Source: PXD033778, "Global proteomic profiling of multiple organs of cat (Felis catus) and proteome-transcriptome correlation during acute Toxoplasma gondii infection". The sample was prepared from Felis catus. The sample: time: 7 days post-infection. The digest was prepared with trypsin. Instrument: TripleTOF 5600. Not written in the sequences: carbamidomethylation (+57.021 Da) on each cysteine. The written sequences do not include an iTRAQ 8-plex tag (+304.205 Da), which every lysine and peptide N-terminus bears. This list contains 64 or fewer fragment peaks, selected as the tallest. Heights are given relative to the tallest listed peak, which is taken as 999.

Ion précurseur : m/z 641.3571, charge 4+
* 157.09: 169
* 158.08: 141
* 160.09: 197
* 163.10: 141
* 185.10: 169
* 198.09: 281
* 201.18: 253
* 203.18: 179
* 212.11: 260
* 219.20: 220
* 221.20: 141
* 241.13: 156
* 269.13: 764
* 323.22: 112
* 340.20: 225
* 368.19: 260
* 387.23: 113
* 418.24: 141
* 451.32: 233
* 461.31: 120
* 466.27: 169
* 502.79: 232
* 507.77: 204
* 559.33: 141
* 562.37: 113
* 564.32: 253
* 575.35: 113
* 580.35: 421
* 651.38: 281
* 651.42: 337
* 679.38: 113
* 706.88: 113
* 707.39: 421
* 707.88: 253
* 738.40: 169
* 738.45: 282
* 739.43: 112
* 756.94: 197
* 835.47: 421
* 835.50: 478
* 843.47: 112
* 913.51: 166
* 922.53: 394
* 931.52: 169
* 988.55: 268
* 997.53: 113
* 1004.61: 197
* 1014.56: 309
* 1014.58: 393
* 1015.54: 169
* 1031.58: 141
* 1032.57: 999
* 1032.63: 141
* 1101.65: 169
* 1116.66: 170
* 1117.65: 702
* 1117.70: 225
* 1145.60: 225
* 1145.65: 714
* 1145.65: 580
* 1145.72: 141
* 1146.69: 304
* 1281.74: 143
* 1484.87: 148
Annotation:
ion	m/z
y1	451.32
y2	580.35
y5	835.47
y5²⁺	418.24
y6	922.53
b1	461.31
b2	575.35
b4²⁺	387.23
b6	931.52
b6²⁺	466.27
b7	1032.57
b8	1145.65
b12²⁺	707.39
b13²⁺	756.94
b6-H2O	913.51
b7-H2O	1014.56
b7-NH3	1015.54
b8-H2O²⁺	564.32
b10-H2O	1281.74
int. PGGG	269.13
First choice: RNPTASTLPGGGVQSPSAEK (confidence 0.99)
Molecular formula: C95[13C]14H184N32[15N]2O36; Calculated mass: 2561.4023 Da; Matched intensity: 39%; Bond coverage: 12 of 19; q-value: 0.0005; Protein: Golgi associated, gamma adaptin ear containing, ARF binding protein 2 (GGA2, A0ABI7ZPG7); Order taken from the database: P3-T4, A5-S6, P9-G12, P16-A18